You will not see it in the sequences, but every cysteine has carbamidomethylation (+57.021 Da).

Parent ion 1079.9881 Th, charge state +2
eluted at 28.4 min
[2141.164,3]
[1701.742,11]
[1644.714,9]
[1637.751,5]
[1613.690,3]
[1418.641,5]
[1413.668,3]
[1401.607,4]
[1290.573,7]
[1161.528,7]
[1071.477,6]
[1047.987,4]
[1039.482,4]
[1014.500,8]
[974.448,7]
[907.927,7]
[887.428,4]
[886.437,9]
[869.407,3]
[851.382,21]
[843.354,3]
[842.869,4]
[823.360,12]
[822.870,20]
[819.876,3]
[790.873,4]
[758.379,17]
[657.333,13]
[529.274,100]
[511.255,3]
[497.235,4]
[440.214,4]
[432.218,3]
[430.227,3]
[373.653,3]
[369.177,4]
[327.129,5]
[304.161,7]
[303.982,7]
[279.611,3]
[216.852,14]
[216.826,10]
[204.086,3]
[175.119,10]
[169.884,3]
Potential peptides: {"ADGTLGPEQEM[Oxidation]QQTQPQER": "confident"}
PTMs: oxidation on M11
Elemental formula: C86H139N27O36S
Mass error: +0.9 ppm
Intensity explained: 77%
Bond coverage: 14 of 18
Source protein: TP53-binding protein 1 (TP53BP1, E1BDS6)
Taxon: Bos taurus
Assignments: {"529.274": "y4", "851.382": "y14^2", "822.870": "y13^2", "758.379": "y6", "657.333": "y5", "1701.742": "y14", "175.119": "y1", "886.437": "y7", "1644.714": "y13", "1014.500": "y8", "304.161": "y2", "1290.573": "y10", "1161.528": "y9", "907.927": "y15^2", "1071.477": "precursor-NH3^2", "1418.641": "y11", "327.129": "b4-H2O", "1637.751": "y14-CH4SO", "440.214": "b5-H2O", "842.869": "y14-NH3^2", "1047.987": "precursor-CH4SO^2", "497.235": "b6-H2O", "790.873": "y13-CH4SO^2", "1401.607": "b13", "1613.690": "b15-NH3", "511.255": "y4-H2O", "869.407": "b9", "432.218": "y3"}

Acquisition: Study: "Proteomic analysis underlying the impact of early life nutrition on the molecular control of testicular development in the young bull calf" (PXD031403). The sample derives from Bos taurus. Conditions of this sample: material: testes parenchyma. Proteolysis: trypsin. Instrument: Q Exactive (fragmentation by HCD).